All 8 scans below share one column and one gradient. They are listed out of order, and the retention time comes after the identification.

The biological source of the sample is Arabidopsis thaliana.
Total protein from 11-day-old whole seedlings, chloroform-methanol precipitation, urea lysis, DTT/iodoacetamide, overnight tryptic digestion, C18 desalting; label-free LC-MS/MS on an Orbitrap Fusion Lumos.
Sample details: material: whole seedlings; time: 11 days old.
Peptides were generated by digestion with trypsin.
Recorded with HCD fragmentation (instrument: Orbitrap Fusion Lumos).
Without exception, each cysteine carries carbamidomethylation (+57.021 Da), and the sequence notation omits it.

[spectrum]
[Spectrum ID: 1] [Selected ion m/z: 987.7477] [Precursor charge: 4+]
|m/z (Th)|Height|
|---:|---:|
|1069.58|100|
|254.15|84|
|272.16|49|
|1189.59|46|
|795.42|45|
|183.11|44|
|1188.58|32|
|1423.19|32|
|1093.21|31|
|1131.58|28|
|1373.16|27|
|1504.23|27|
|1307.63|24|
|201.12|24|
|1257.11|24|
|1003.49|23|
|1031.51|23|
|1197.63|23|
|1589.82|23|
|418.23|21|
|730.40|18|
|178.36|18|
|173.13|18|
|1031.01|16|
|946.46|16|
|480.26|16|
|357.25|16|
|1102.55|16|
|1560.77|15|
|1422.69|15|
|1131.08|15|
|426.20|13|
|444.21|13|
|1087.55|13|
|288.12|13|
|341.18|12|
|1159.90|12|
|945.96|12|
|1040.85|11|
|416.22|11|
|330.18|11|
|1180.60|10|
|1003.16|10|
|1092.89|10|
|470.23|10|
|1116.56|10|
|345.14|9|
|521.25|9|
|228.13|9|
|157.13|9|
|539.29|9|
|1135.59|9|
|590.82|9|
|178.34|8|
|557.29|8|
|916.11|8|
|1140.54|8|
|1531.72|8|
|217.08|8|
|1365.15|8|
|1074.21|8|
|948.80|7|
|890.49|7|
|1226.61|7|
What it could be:
1) ISALSEAGVIYVMTHDSIGLGEDGPTHQPIEHIASFR - firm, 99%
Interpreted peaks: 480.26 -> y4+, 730.40 -> y6+, 1069.58 -> y9+, 1197.63 -> y10+, 1589.82 -> y14+, 795.42 -> y14++, 945.96 -> y17++, 1031.01 -> y19++, 1087.55 -> y20++, 1131.08 -> y21++, 1188.58 -> y22++, 1373.16 -> y25++, 1422.69 -> y26++, 948.80 -> y26+++, 1504.23 -> y27++, 1003.16 -> y27+++, 1560.77 -> y28++, 1040.85 -> y28+++, 1092.89 -> y30+++, 1116.56 -> y31+++, 201.12 -> b2+, 272.16 -> b3+, 1257.11 -> b25++, 1307.63 -> b26++, 1180.60 -> b34+++, 590.82 -> y10-NH3++, 183.11 -> b2-H2O+, 254.15 -> b3-H2O+, 173.13 -> a2+, 217.08 -> int. SE, 228.13 -> int. AGV, 288.12 -> int. SEA, 345.14 -> int. SEAG, 946.46 -> y17++ iso1, 1003.49 -> y27+++ iso1, 1031.51 -> y19++ iso1, 1093.21 -> y30+++ iso1, 1131.58 -> y21++ iso1, 1423.19 -> y26++ iso1
RT (min): 57.6

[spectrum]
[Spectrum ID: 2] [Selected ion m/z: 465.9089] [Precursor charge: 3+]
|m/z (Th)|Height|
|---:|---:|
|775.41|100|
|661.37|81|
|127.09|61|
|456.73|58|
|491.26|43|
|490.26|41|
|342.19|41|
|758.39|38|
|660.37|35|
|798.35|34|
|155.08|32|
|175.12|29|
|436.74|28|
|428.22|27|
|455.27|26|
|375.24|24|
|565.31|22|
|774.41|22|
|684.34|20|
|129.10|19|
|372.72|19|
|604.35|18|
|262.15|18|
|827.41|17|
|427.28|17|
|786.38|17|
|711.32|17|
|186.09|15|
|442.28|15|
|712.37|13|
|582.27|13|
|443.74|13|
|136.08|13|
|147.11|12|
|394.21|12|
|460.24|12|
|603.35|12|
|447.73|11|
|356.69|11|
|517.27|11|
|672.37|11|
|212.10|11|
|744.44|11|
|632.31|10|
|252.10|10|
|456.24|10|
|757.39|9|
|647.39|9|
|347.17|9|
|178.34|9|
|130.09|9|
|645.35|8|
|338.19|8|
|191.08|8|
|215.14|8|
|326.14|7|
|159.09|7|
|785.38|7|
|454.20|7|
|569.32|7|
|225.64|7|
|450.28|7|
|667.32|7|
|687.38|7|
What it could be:
1) RANLNDFDRFK - firm, 99%
Interpreted peaks: 147.11 -> y1+, 450.28 -> y3+, 225.64 -> y3++, 565.31 -> y4+, 712.37 -> y5+, 356.69 -> y5++, 827.41 -> y6+, 342.19 -> b3+, 455.27 -> b4+, 569.32 -> b5+, 684.34 -> b6+, 129.10 -> y1-H2O+, 130.09 -> y1-NH3+, 667.32 -> b6-NH3+, 427.28 -> a4+, 460.24 -> precursor-NH3+++
Probable second peptide in the scan: GPNGLDLSR (2+, m/z 464.75): 155.08 -> b2+, 175.12 -> y1+, 262.15 -> y2+, 326.14 -> b4+, 375.24 -> y3+, 490.26 -> y4+, 603.35 -> y5+, 660.37 -> y6+, 774.41 -> y7+
RT (min): 20.7

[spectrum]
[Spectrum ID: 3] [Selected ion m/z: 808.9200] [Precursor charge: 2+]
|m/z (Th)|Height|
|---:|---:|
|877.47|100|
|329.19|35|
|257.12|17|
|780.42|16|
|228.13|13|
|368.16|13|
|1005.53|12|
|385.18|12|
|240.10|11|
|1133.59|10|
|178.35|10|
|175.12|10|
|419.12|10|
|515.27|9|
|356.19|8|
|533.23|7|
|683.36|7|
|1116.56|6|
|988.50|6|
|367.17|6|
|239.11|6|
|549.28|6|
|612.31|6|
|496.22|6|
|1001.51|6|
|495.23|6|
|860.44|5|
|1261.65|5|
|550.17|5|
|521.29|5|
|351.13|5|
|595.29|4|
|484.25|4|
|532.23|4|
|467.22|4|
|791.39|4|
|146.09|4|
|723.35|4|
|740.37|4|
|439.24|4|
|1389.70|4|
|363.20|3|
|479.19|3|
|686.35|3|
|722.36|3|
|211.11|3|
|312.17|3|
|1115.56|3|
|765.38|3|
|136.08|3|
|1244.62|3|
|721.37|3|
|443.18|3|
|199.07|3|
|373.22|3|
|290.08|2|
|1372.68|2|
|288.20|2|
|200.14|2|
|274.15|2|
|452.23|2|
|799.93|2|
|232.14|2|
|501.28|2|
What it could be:
1) VQQQQQPPPAWPGR - firm, 99%
Interpreted peaks: 175.12 -> y1+, 232.14 -> y2+, 329.19 -> y3+, 515.27 -> y4+, 683.36 -> y6+, 780.42 -> y7+, 877.47 -> y8+, 439.24 -> y8++, 1005.53 -> y9+, 1133.59 -> y10+, 1261.65 -> y11+, 1389.70 -> y12+, 228.13 -> b2+, 356.19 -> b3+, 484.25 -> b4+, 612.31 -> b5+, 740.37 -> b6+, 312.17 -> y3-NH3+, 860.44 -> y8-NH3+, 988.50 -> y9-NH3+, 1116.56 -> y10-NH3+, 1244.62 -> y11-NH3+, 1372.68 -> y12-NH3+, 211.11 -> b2-NH3+, 467.22 -> b4-NH3+, 595.29 -> b5-NH3+, 722.36 -> b6-H2O+, 723.35 -> b6-NH3+, 200.14 -> a2+, 257.12 -> int. QQ, 363.20 -> int. PPPA, 385.18 -> int. QQQ, 549.28 -> int. PPPAW
RT (min): 23.9

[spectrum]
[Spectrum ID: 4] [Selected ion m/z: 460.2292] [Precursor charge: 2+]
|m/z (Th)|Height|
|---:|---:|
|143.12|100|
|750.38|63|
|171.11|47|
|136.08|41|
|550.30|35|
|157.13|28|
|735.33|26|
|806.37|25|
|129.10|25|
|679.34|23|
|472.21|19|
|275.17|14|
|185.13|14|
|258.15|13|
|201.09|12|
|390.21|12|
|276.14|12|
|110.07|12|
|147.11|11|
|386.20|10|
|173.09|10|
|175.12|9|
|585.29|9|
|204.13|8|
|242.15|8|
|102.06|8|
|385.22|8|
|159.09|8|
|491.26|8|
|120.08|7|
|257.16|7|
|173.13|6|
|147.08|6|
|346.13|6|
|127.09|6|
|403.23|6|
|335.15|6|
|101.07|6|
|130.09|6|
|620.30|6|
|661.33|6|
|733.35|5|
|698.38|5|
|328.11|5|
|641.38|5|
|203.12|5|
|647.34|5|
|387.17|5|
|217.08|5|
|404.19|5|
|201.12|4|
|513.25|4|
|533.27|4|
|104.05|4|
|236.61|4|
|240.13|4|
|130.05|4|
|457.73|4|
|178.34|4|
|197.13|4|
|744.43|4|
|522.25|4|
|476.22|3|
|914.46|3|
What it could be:
1) LADETWGK - firm, 99%
Interpreted peaks: 147.11 -> y1+, 204.13 -> y2+, 390.21 -> y3+, 491.26 -> y4+, 620.30 -> y5+, 735.33 -> y6+, 806.37 -> y7+, 185.13 -> b2+, 129.10 -> y1-H2O+, 130.09 -> y1-NH3+, 157.13 -> a2+, 102.06 -> imm E, 159.09 -> imm W
Probable second peptide in the scan: GLAEFQQK (2+, m/z 460.75): 171.11 -> b2+, 242.15 -> b3+, 275.17 -> y2+, 403.23 -> y3+, 550.30 -> y4+, 679.34 -> y5+, 750.38 -> y6+
RT (min): 18.8

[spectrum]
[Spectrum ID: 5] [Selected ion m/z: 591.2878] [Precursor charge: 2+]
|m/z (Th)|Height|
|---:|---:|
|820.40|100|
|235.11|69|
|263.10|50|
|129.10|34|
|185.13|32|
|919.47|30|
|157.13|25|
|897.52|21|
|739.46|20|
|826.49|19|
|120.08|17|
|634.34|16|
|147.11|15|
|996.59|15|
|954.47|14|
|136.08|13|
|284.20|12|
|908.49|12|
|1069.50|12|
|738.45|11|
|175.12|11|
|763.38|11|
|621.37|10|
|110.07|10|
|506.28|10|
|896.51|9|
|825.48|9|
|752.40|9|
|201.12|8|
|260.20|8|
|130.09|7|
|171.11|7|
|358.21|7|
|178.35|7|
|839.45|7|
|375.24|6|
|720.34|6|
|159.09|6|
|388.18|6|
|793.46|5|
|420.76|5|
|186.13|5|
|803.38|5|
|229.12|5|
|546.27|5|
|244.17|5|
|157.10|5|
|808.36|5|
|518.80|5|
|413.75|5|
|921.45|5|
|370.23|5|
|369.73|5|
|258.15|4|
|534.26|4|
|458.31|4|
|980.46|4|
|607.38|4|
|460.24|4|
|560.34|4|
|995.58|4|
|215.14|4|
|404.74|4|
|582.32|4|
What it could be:
1) DFVGEQMSLR - firm, 99%
Interpreted peaks: 175.12 -> y1+, 375.24 -> y3+, 506.28 -> y4+, 634.34 -> y5+, 763.38 -> y6+, 820.40 -> y7+, 919.47 -> y8+, 460.24 -> y8++, 263.10 -> b2+, 358.21 -> y3-NH3+, 803.38 -> y7-NH3+, 235.11 -> a2+, 129.10 -> int. VG-CO, 157.10 -> int. VG, 201.12 -> int. SL, 120.08 -> imm F
Probable second peptide in the scan: AIVASPLGLNPK (2+, m/z 590.36): 147.11 -> y1+, 185.13 -> b2+, 244.17 -> y2+, 284.20 -> b3+, 738.45 -> y7+, 825.48 -> y8+, 995.58 -> y10+
RT (min): 38.1

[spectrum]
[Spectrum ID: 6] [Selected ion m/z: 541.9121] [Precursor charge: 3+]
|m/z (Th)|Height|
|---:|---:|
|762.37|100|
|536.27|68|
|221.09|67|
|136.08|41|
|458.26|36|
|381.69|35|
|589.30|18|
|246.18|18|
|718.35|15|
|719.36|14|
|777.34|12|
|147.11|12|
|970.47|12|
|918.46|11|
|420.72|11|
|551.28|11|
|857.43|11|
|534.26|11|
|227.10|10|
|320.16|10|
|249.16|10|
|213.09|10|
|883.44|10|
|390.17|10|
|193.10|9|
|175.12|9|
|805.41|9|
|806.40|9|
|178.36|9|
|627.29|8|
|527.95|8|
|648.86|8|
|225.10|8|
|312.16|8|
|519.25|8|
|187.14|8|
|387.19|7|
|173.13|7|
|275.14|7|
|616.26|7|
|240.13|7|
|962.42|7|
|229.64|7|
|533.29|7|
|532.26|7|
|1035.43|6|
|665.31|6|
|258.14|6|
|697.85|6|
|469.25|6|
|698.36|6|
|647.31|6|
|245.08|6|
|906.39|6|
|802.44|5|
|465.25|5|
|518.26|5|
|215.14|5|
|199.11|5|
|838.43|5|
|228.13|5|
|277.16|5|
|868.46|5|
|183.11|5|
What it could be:
1) KEEFQDEEMPDVK - firm, 99%
Interpreted peaks: 147.11 -> y1+, 246.18 -> y2+, 458.26 -> y4+, 229.64 -> y4++, 589.30 -> y5+, 718.35 -> y6+, 962.42 -> y8+, 258.14 -> b2+, 387.19 -> b3+, 534.26 -> b4+, 777.34 -> b6+, 906.39 -> b7+, 1035.43 -> b8+, 240.13 -> b2-H2O+, 312.16 -> int. PDV
Probable second peptide in the scan: YGVPEPYEK (2+, m/z 541.26): 221.09 -> b2+, 320.16 -> b3+, 536.27 -> y4+, 665.31 -> y5+, 762.37 -> y6+, 918.46 -> y8+
RT (min): 23.1

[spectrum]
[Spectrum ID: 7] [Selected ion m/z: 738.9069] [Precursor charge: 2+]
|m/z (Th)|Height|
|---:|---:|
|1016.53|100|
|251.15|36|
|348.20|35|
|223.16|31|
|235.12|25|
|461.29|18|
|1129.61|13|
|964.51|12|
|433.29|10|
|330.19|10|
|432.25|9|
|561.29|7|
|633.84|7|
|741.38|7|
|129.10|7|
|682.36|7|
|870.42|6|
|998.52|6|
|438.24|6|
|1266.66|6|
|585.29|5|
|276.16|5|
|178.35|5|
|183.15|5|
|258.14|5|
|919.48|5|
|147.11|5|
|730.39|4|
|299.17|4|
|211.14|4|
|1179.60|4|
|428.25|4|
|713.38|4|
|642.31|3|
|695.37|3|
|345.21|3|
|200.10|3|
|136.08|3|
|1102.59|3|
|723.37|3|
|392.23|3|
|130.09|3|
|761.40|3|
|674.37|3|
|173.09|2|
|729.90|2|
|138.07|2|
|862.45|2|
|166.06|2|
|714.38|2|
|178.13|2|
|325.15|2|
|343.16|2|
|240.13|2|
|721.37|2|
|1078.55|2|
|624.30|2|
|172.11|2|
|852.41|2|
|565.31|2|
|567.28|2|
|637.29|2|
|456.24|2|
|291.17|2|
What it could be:
1) LPHLPGTSIEGVEK - firm, 99%
Interpreted peaks: 147.11 -> y1+, 276.16 -> y2+, 432.25 -> y4+, 561.29 -> y5+, 761.40 -> y7+, 862.45 -> y8+, 919.48 -> y9+, 1016.53 -> y10+, 1129.61 -> y11+, 565.31 -> y11++, 1266.66 -> y12+, 633.84 -> y12++, 682.36 -> y13++, 211.14 -> b2+, 348.20 -> b3+, 461.29 -> b4+, 1102.59 -> b11+, 129.10 -> y1-H2O+, 130.09 -> y1-NH3+, 258.14 -> y2-H2O+, 998.52 -> y10-H2O+, 330.19 -> b3-H2O+, 183.15 -> a2+, 433.29 -> a4+, 729.90 -> precursor-H2O++, 730.39 -> precursor-NH3++, 223.16 -> int. HL-CO, 235.12 -> int. PH, 251.15 -> int. HL, 343.16 -> int. PGTS, 456.24 -> int. PGTSI, 585.29 -> int. PGTSIE
Probable second peptide in the scan: QAVTNPTNTIFGSK (2+, m/z 739.39): 200.10 -> b2+, 291.17 -> y3+, 299.17 -> b3+, 438.24 -> y4+, 964.51 -> y9+, 1078.55 -> y10+, 1179.60 -> y11+
RT (min): 33.0

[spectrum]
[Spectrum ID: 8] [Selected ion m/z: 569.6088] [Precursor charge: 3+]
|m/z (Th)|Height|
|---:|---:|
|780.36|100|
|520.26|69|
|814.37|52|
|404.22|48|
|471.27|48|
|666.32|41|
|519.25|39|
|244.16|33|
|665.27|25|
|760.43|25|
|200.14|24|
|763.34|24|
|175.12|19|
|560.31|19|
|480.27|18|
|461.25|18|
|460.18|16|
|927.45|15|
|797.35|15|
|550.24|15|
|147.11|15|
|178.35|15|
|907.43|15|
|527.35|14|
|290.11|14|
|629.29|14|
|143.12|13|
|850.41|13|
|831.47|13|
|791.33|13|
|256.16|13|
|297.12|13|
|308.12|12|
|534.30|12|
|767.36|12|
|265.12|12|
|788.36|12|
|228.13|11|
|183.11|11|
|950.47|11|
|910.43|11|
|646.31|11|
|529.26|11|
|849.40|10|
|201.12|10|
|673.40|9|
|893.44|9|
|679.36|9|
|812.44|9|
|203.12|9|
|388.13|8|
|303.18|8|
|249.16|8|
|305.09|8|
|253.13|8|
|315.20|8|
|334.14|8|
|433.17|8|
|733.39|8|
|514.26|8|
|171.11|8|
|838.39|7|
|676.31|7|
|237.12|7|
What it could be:
1) KNGVDDQGINFDTGAR - firm, 99%
Interpreted peaks: 175.12 -> y1+, 303.18 -> y3+, 404.22 -> y4+, 519.25 -> y5+, 666.32 -> y6+, 780.36 -> y7+, 893.44 -> y8+, 950.47 -> y9+, 514.26 -> b5+, 629.29 -> b6+, 814.37 -> b8+, 927.45 -> b9+, 763.34 -> y7-NH3+, 797.35 -> b8-NH3+, 910.43 -> b9-NH3+
RT (min): 22.8